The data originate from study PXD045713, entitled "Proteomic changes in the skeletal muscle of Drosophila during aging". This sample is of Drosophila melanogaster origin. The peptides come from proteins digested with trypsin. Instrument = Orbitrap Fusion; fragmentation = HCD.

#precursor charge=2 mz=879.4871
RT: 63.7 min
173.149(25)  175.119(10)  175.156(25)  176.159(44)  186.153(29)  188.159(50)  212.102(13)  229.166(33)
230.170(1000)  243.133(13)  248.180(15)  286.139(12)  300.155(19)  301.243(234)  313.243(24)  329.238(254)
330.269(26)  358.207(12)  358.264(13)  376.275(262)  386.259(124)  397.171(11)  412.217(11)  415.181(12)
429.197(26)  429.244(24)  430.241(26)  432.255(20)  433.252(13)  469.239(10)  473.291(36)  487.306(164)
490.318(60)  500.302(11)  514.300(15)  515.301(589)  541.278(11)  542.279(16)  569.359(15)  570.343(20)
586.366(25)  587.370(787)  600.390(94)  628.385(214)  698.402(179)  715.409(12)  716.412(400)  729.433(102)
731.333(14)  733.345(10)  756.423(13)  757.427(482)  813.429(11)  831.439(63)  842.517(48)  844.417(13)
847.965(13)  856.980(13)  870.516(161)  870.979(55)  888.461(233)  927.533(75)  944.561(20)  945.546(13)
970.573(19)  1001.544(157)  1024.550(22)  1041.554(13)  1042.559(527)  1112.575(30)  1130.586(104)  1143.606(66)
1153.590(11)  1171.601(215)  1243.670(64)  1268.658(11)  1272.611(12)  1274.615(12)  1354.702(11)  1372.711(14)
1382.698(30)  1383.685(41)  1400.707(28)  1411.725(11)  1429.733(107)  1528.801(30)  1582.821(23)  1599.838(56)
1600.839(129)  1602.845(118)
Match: (+229.16)-VGEIELGDEPNK(+229.16)
Estimated confidence: firm, 99%
Alternative assignments: -
Modifications: a TMT 6/10/11-plex tag on the N-terminus and a TMT 6/10/11-plex tag on K12
Elemental formula: C71[13C]8H130N16[15N]2O26
Calculated mass: 1756.9613 Da
From protein: Microtubule-associated protein futsch (futsch, Q9W596)
Neutral mass: 1756.960 Da
Stretches of unproven order: none
Peak identities: 376.275 y1+, 490.318 y2+, 587.370 y3+, 716.412 y4+, 831.439 y5+, 888.461 y6+, 1001.544 y7+, 1130.586 y8+, 1243.670 y9+, 1372.711 y10+, 1429.733 y11+, 329.238 b1+, 386.259 b2+, 515.301 b3+, 628.385 b4+, 757.427 b5+, 870.516 b6+, 927.533 b7+, 1042.559 b8+, 1171.601 b9+, 1268.658 b10+, 1382.698 b11+, 473.291 y2-NH3+, 569.359 y3-H2O+, 570.343 y3-NH3+, 698.402 y4-H2O+, 813.429 y5-H2O+, 1112.575 y8-H2O+, 1354.702 y10-H2O+, 1411.725 y11-H2O+, 1024.550 b8-H2O+, 1153.590 b9-H2O+, 301.243 a1+, 358.264 a2+, 487.306 a3+, 600.390 a4+, 729.433 a5+, 842.517 a6+, 1143.606 a9+, 870.979 precursor-NH3++, 212.102 PN internal, 243.133 EI internal, 286.139 LGD internal, 300.155 GEI internal, 415.181 ELGD internal, 429.197 GEIE internal, 230.170 intact tag